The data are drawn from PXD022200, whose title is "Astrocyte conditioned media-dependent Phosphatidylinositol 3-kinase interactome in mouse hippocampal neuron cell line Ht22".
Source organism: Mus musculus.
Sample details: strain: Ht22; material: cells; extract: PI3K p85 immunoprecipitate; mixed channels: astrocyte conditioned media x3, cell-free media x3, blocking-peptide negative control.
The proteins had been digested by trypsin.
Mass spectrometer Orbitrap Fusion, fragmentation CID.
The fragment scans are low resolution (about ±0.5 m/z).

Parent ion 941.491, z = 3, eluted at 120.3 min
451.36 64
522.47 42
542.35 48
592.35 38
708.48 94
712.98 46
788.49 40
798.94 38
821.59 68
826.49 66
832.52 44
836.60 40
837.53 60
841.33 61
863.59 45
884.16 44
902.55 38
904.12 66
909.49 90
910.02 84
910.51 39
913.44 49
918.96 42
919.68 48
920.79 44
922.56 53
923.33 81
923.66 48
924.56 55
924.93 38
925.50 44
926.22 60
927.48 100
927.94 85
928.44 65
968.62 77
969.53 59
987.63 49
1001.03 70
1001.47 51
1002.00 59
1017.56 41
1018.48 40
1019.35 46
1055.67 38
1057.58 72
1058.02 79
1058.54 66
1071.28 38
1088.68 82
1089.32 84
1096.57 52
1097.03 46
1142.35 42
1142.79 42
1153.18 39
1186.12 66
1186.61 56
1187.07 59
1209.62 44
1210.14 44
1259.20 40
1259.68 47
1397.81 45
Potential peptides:
1. [iTRAQ8plex]-LGEHNIN[Deamidated]VLEGN[Deamidated]EQFVNSAK[iTRAQ8plex] (60%)
2. [iTRAQ8plex]-LGEHN[Deamidated]IN[Deamidated]VLEGNEQFVNSAK[iTRAQ8plex] (10%)
3. [iTRAQ8plex]-LGEHN[Deamidated]INVLEGN[Deamidated]EQFVNSAK[iTRAQ8plex] (5%)
Neutral mass: 2821.451 Da
Explained peaks, assuming the first:
- 451.36: y1+
- 522.47: y2+
- 968.62: b6+
- 712.98: b10++
- 798.94: b12++
- 863.59: b13++
- 927.48: b14++
- 1001.03: b15++
- 1186.61: b19++